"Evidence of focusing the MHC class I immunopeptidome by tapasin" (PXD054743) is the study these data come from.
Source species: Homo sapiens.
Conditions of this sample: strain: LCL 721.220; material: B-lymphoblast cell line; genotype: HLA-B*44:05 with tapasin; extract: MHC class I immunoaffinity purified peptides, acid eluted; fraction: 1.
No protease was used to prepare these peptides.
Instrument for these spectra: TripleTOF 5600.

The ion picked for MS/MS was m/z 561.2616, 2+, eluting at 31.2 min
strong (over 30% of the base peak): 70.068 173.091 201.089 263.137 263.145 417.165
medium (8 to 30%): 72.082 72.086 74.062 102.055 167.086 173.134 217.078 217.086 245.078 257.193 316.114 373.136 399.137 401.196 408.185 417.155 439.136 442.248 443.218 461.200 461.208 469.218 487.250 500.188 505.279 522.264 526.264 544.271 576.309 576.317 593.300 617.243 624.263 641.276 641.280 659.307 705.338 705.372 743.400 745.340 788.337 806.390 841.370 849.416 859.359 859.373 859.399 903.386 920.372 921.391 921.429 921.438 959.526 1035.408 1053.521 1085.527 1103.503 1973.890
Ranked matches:
1. AEDTEAKNPF: 0.99
Mods: none
Formula: C48H72N12O19
Precursor mass error: +4.4 ppm
Bonds covered: 7 of 9
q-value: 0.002
Protein: Hypoxia-inducible factor 1-alpha (HIF1A, Q16665)
Protein positions: 541-550
Protein's organism: Homo sapiens
Precursor neutral mass: 1120.509 Da
Residues the ladder does not order: A1-E2, P9-F10
Fragment ions: 70.068 immonium P, 102.055 immonium E, 173.091 a2, 201.089 b2, 263.137 y2, 316.114 b3, 417.165 b4, 505.279 y4, 576.317 y5, 617.243 b6, 745.340 b7, 806.390 y7, 841.370 b8-H2O, 859.373 b8, 921.429 y8